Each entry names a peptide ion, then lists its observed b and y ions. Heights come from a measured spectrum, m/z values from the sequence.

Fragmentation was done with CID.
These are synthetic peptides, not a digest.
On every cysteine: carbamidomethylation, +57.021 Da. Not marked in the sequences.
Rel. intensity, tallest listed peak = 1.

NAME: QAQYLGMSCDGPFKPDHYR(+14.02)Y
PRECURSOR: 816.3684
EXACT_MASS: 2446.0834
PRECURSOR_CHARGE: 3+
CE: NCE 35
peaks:
1293.64  0.02 "y10"; 1154.46  0.02 "b10"; 1124.50  0.27 "y18²⁺"; 1060.47  0.27 "y17²⁺"; 992.49  0.01 "y7";
978.94  0.30 "y16²⁺"; 922.40  1.00 "y15²⁺"; 893.89  0.12 "y14²⁺"; 864.40  0.13 "y6"; 828.37  0.11 "y13²⁺";
792.37  0.02 "b7"; 784.85  0.05 "y12²⁺"; 767.35  0.01 "y5"; 704.84  0.03 "y11²⁺"; 652.32  0.12 "y4";
647.32  0.30 "y10²⁺"; 618.81  0.04 "y9²⁺"; 604.31  0.03 "b5"; 496.75  0.03 "y7²⁺"; 491.22  0.01 "b4";
432.70  0.02 "y6²⁺"; 328.16  0.01 "b3"

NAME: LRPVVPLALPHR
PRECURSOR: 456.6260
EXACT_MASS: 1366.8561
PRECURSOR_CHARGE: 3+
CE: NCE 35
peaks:
959.64  0.04 "b9"; 846.56  0.22 "b8"; 803.49  0.06 "y7"; 775.52  0.07 "b7"; 706.44  0.06 "y6";
597.38  0.04 "b11²⁺"; 593.35  0.39 "y5"; 565.38  0.58 "b5"; 549.84  0.02 "y10²⁺"; 522.31  0.21 "y4";
480.32  0.26 "b9²⁺"; 466.31  0.08 "b4"; 423.78  0.79 "b8²⁺"; 409.23  1.00 "y3"; 402.25  0.55 "y7²⁺";
388.26  0.22 "b7²⁺"; 367.25  0.02 "b3"; 331.72  0.26 "b6²⁺"; 312.18  0.03 "y2"; 297.18  0.04 "y5²⁺";
283.19  0.04 "b5²⁺"; 261.66  0.06 "y4²⁺"; 205.12  0.10 "y3²⁺"; 175.12  0.03 "y1"; 156.59  0.01 "y2²⁺"

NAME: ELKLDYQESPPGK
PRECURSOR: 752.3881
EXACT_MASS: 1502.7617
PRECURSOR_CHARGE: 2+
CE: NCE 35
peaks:
1374.73  0.07 "y12"; 1357.66  0.08 "b12"; 1261.64  1.00 "y11"; 1203.59  0.02 "b10"; 1133.55  0.32 "y10";
1106.54  0.01 "b9"; 1020.46  0.19 "y9"; 1019.50  0.57 "b8"; 905.44  0.04 "y8"; 890.46  0.57 "b7";
762.40  0.50 "b6"; 742.37  0.74 "y7"; 687.87  0.60 "y12²⁺"; 679.34  0.32 "b12²⁺"; 650.82  0.04 "b11²⁺";
631.32  0.43 "y11²⁺"; 614.31  0.39 "y6"; 602.30  0.09 "b10²⁺"; 599.34  0.10 "b5"; 567.28  0.06 "y10²⁺";
553.77  0.06 "b9²⁺"; 510.26  0.03 "b8²⁺"; 485.27  0.23 "y5"; 484.31  0.09 "b4"; 453.22  0.03 "y8²⁺";
445.73  0.03 "b7²⁺"; 398.24  0.03 "y4"; 381.71  0.02 "b6²⁺"; 371.69  0.08 "y7²⁺"; 371.23  0.16 "b3";
301.19  0.03 "y3"; 243.13  0.34 "b2"

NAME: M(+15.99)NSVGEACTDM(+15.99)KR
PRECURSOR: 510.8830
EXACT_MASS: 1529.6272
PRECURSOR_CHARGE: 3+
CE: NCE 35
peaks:
826.35  0.01 "y6"; 692.30  0.31 "y12²⁺"; 666.32  0.06 "y5"; 635.28  0.76 "y11²⁺"; 634.25  0.03 "b6";
591.77  0.72 "y10²⁺"; 565.28  0.03 "y4"; 542.23  1.00 "y9²⁺"; 513.72  0.01 "y8²⁺"; 505.21  0.04 "b5";
450.25  0.18 "y3"; 449.20  0.25 "y7²⁺"; 448.19  0.04 "b4"; 413.68  0.07 "y6²⁺"; 349.12  0.13 "b3";
333.67  0.03 "y5²⁺"; 262.09  0.25 "b2"; 225.63  0.04 "y3²⁺"

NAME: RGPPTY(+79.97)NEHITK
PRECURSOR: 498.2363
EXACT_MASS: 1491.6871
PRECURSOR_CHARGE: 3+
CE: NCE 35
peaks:
1132.46  0.03 "b9"; 1085.47  0.02 "y8"; 995.40  0.14 "b8"; 984.42  0.08 "y7"; 866.36  0.08 "b7";
752.31  0.14 "b6"; 741.39  0.23 "y6"; 673.80  0.25 "b11²⁺"; 668.80  0.06 "y11²⁺"; 640.29  0.17 "y10²⁺";
627.35  0.14 "y5"; 623.27  0.42 "b10²⁺"; 591.76  0.07 "y9²⁺"; 566.73  0.92 "b9²⁺"; 509.28  0.19 "b5";
492.71  1.00 "y7²⁺"; 433.68  0.03 "b7²⁺"; 408.24  0.03 "b4"; 376.66  0.03 "b6²⁺"; 371.20  0.12 "y6²⁺";
361.24  0.19 "y3"; 314.18  0.02 "y5²⁺"; 311.18  0.13 "b3"; 255.15  0.03 "b5²⁺"; 249.66  0.14 "y4²⁺";
248.16  0.22 "y2"; 214.13  0.09 "b2"; 204.62  0.02 "b4²⁺"; 147.11  0.06 "y1"

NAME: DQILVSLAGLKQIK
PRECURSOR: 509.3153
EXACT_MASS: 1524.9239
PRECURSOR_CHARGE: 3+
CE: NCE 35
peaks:
690.42  0.01 "b13²⁺"; 641.93  1.00 "y12²⁺"; 585.38  0.70 "y11²⁺"; 569.33  0.01 "b5"; 528.84  0.29 "y10²⁺";
479.31  0.10 "y9²⁺"; 470.26  0.07 "b4"; 435.79  0.03 "y8²⁺"; 379.25  0.01 "y7²⁺"; 357.18  0.13 "b3";
343.73  0.01 "y6²⁺"; 244.09  0.30 "b2"

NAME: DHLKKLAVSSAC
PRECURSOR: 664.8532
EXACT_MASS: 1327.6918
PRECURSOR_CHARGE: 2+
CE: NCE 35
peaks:
1150.66  0.08 "b11"; 1079.62  0.05 "b10"; 1076.61  0.14 "y10"; 992.59  0.09 "b9"; 963.53  0.19 "y9";
905.56  0.46 "b8"; 835.43  0.15 "y8"; 806.49  0.14 "b7"; 735.45  0.10 "b6"; 707.34  0.03 "y7";
622.37  0.06 "b5"; 607.34  1.00 "y11²⁺"; 594.26  0.08 "y6"; 575.83  0.59 "b11²⁺"; 540.31  0.11 "b10²⁺";
538.81  0.03 "y10²⁺"; 523.22  0.11 "y5"; 496.80  0.03 "b9²⁺"; 494.27  0.04 "b4"; 453.28  0.02 "b8²⁺";
424.15  0.17 "y4"; 366.18  0.16 "b3"; 337.12  0.04 "y3"; 253.09  0.20 "b2"; 250.09  0.11 "y2"

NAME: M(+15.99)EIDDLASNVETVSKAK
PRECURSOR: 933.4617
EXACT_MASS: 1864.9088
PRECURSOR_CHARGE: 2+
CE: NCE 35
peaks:
1719.81  0.05 "b16"; 1589.84  0.10 "y15"; 1476.75  0.40 "y14"; 1433.65  0.10 "b13"; 1361.73  0.45 "y13";
1246.70  0.50 "y12"; 1233.53  0.05 "b11"; 1133.62  0.95 "y11"; 1104.49  0.15 "b10"; 1062.58  1.00 "y10";
1005.42  0.05 "b9"; 975.55  0.35 "y9"; 891.38  0.15 "b8"; 861.50  0.20 "y8"; 859.94  0.10 "y16²⁺";
804.34  0.15 "b7"; 795.42  0.45 "y15²⁺"; 762.44  0.35 "y7"; 738.88  0.15 "y14²⁺"; 733.31  0.15 "b6";
681.37  0.10 "y13²⁺"; 633.39  0.30 "y6"; 620.22  0.25 "b5"; 532.35  0.10 "y5"; 505.20  0.15 "b4";
433.28  0.30 "y4"; 390.17  0.20 "b3"

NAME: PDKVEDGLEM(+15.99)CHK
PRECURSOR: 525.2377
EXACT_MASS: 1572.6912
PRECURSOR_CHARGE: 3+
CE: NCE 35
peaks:
890.39  0.13 "y7"; 854.43  0.10 "b8"; 741.34  0.13 "b7"; 738.83  0.60 "y12²⁺"; 720.28  0.47 "y5";
714.30  0.53 "b12²⁺"; 684.32  0.43 "b6"; 681.31  1.00 "y11²⁺"; 645.77  0.07 "b11²⁺"; 617.27  0.40 "y10²⁺";
591.24  0.40 "y4"; 569.29  0.27 "b5"; 567.73  0.30 "y9²⁺"; 565.76  0.10 "b10²⁺"; 503.21  0.77 "y8²⁺";
492.24  0.53 "b9²⁺"; 445.70  0.60 "y7²⁺"; 444.20  0.20 "y3"; 440.25  0.30 "b4"; 427.72  0.13 "b8²⁺";
417.19  0.13 "y6²⁺"; 371.17  0.07 "b7²⁺"; 360.64  0.10 "y5²⁺"; 342.66  0.13 "b6²⁺"; 341.18  0.13 "b3";
296.12  0.10 "y4²⁺"; 284.17  0.10 "y2"; 213.09  0.17 "b2"; 171.09  0.03 "b3²⁺"

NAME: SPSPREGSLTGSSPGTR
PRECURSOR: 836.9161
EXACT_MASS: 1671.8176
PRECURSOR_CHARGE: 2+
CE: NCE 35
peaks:
1498.71  0.10 "b16"; 1397.67  0.07 "b15"; 1340.64  0.02 "b14"; 1304.66  0.02 "y13"; 1243.59  0.34 "b13";
1156.56  0.10 "b12"; 1148.55  0.36 "y12"; 1069.53  0.09 "b11"; 1019.51  0.64 "y11"; 1012.51  0.07 "b10";
962.49  0.09 "y10"; 911.46  0.11 "b9"; 875.46  0.07 "y9"; 798.37  0.08 "b8"; 793.40  0.24 "y16²⁺";
762.37  0.38 "y8"; 749.86  0.02 "b16²⁺"; 744.87  1.00 "y15²⁺"; 711.34  0.04 "b7"; 701.36  0.77 "y14²⁺";
699.34  0.02 "b15²⁺"; 670.83  0.06 "b14²⁺"; 661.33  0.19 "y7"; 654.32  0.21 "b6"; 652.83  0.06 "y13²⁺";
604.30  0.07 "y6"; 578.78  0.02 "b12²⁺"; 574.78  0.02 "y12²⁺"; 525.28  0.08 "b5"; 517.27  0.09 "y5";
510.26  0.02 "y11²⁺"; 481.75  0.03 "y10²⁺"; 438.23  0.01 "y9²⁺"; 430.24  0.30 "y4"; 369.18  0.03 "b4";
276.17  0.02 "y2"

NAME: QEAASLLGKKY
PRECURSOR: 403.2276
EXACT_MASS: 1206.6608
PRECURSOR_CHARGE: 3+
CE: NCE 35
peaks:
608.38  0.14 "y5"; 513.80  0.24 "b10²⁺"; 495.29  0.24 "y4"; 475.79  1.00 "y9²⁺"; 440.27  0.57 "y8²⁺";
404.75  0.10 "y7²⁺"; 361.23  0.14 "y6²⁺"; 304.69  0.14 "y5²⁺"

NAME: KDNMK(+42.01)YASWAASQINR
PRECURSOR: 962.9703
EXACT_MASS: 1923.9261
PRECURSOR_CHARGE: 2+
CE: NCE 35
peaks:
1796.84  0.06 "y15"; 1750.82  0.04 "b15"; 1681.81  0.11 "y14"; 1636.78  0.05 "b14"; 1567.77  0.08 "y13";
1523.69  0.05 "b13"; 1436.73  0.30 "y12"; 1395.64  0.06 "b12"; 1308.60  0.22 "b11"; 1266.62  1.00 "y11";
1237.57  0.18 "b10"; 1166.53  0.22 "b9"; 1103.56  0.94 "y10"; 1032.52  0.91 "y9"; 980.45  0.10 "b8";
945.49  0.81 "y8"; 898.92  0.07 "y15²⁺"; 893.42  0.31 "b7"; 875.91  0.10 "b15²⁺"; 841.41  0.01 "y14²⁺";
822.38  0.28 "b6"; 784.39  0.01 "y13²⁺"; 762.35  0.01 "b13²⁺"; 759.41  0.73 "y7"; 718.87  0.02 "y12²⁺";
688.37  0.54 "y6"; 659.32  0.21 "b5"; 633.81  0.02 "y11²⁺"; 619.29  0.02 "b10²⁺"; 617.34  0.45 "y5";
583.77  0.06 "b9²⁺"; 530.30  0.11 "y4"; 516.76  0.01 "y9²⁺"; 489.21  0.05 "b4"; 473.25  0.01 "y8²⁺";
402.25  0.08 "y3"; 358.17  0.02 "b3"; 289.16  0.04 "y2"

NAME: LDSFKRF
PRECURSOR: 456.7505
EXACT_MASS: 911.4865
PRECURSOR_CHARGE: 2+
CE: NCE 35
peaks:
799.41  0.07 "y6"; 747.41  0.07 "b6"; 684.38  0.27 "y5"; 597.35  0.10 "y4"; 450.28  0.14 "y3";
400.21  0.37 "y6²⁺"; 374.21  0.17 "b6²⁺"; 342.70  1.00 "y5²⁺"; 322.19  0.09 "y2"; 316.15  0.04 "b3";
299.18  0.03 "y4²⁺"; 229.12  0.11 "b2"; 166.09  0.05 "y1"